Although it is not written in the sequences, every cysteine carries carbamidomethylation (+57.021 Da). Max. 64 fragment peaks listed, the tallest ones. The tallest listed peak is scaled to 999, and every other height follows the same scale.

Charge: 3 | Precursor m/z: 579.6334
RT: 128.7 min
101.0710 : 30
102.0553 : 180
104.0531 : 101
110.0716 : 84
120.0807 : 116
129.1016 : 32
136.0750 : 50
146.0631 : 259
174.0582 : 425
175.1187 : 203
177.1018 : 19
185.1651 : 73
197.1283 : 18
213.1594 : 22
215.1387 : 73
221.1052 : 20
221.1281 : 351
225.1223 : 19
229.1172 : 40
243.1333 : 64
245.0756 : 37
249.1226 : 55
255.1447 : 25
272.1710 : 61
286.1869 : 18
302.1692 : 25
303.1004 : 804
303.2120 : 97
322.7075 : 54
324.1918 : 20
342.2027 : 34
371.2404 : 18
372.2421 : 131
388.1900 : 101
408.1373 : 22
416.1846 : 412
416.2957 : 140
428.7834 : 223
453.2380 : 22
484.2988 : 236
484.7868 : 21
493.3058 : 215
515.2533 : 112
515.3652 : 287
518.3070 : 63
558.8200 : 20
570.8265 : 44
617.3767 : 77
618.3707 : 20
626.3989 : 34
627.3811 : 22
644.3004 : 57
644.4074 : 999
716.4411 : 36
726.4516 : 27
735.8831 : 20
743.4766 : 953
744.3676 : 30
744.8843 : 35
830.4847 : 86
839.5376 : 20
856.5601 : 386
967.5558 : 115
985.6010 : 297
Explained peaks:
101.0710: immonium Q
102.0553: immonium E
104.0531: immonium M
175.1187: y(1)
185.1651: int. LV-28
213.1594: int. LV
215.1387: int. EL-28
225.1223: int. EL-18
229.1172: int. VE
243.1333: int. EL
286.1869: y(2)-17
303.2120: y(2)
322.7075: y(5)^2
324.1918: int. ELV-18
342.2027: int. ELV
372.2421: y(6)^2
416.2957: y(3)
428.7834: y(7)^2
484.2988: y(8)-18^2
484.7868: y(8)-17^2
493.3058: y(8)^2
515.3652: y(4)
558.8200: y(9)^2
626.3989: y(5)-18
627.3811: y(5)-17
644.4074: y(5)
726.4516: y(6)-17
743.4766: y(6)
839.5376: y(7)-17
856.5601: y(7)
985.6010: y(8)
Interpretation: [+42.0106]-M[+15.9949]QM[+15.9949]RMELVEVLKR
Est. probability: 60%
Next best: [+42.0106]-MQM[+15.9949]RM[+15.9949]ELVEVLKR (25%); [+42.0106]-M[+15.9949]QMRM[+15.9949]ELVEVLKR (10%)
Neutral mass: 1735.878 Da

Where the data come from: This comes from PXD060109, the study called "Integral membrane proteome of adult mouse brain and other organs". The biological source of the sample is Mus musculus. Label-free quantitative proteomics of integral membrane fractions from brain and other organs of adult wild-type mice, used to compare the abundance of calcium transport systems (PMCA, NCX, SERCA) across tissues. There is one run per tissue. Sample conditions: genotype: wild type; material: intestine; extract: integral membrane fraction (carbonate-extracted); time: adult. Digestion of the proteins employed trypsin.